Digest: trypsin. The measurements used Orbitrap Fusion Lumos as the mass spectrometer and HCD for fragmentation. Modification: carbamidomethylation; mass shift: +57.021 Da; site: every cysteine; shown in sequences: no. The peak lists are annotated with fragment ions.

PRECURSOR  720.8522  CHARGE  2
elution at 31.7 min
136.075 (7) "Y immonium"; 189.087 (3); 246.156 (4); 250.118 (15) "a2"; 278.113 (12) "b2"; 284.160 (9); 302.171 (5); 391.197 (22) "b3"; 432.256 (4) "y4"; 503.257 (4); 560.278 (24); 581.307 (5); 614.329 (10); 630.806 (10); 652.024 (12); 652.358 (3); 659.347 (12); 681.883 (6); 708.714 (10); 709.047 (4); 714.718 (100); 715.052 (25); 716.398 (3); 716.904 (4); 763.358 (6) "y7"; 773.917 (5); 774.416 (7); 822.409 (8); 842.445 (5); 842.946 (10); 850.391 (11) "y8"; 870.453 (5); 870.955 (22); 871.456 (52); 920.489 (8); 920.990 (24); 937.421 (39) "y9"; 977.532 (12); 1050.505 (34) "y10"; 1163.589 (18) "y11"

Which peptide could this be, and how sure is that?
#1 NYLLSSSEDGTVR - 99%

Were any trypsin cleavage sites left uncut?
Zero.

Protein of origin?
Transcription initiation factor TFIID subunit 5 (TAF5, Q15542), residues 556 to 568.

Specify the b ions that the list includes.
b2 and b3.

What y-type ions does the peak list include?
y4, y7, y8, y9, y10 and y11.